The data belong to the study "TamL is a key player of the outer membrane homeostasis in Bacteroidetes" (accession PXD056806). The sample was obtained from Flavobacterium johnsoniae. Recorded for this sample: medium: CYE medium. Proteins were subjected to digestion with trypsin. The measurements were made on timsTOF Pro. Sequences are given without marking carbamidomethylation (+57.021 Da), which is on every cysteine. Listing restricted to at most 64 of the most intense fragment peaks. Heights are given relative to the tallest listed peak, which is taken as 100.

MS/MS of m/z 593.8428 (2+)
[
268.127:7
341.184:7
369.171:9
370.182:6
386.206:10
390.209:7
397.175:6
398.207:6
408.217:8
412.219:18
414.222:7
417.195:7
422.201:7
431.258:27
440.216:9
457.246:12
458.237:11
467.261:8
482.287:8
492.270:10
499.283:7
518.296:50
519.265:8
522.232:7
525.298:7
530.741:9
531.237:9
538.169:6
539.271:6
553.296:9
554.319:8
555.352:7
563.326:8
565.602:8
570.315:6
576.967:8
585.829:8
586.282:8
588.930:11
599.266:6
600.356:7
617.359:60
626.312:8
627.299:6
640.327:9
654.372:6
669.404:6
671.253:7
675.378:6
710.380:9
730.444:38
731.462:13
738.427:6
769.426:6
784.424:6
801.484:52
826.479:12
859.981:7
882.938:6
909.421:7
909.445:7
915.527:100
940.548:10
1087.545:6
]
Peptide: TGINAIVSIGNK
How sure: 99%
Other possibilities: none in contention
Error: -0.6 ppm
Matched intensity: 50%
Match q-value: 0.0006
Protein match: beta-N-acetylhexosaminidase (SAMN05444388_102368, A0A1M5J3F4)
Location: 68-79
Residues whose order the peaks leave open: T1-I3, I9-K12
What each peak is: 369.17 -> b4-NH3, 386.21 -> b4, 431.26 -> y4, 440.22 -> b5-NH3, 457.25 -> b5, 518.30 -> y5, 553.30 -> b6-NH3, 570.32 -> b6, 617.36 -> y6, 669.40 -> b7, 730.44 -> y7, 738.43 -> b8-H2O, 801.48 -> y8, 915.53 -> y9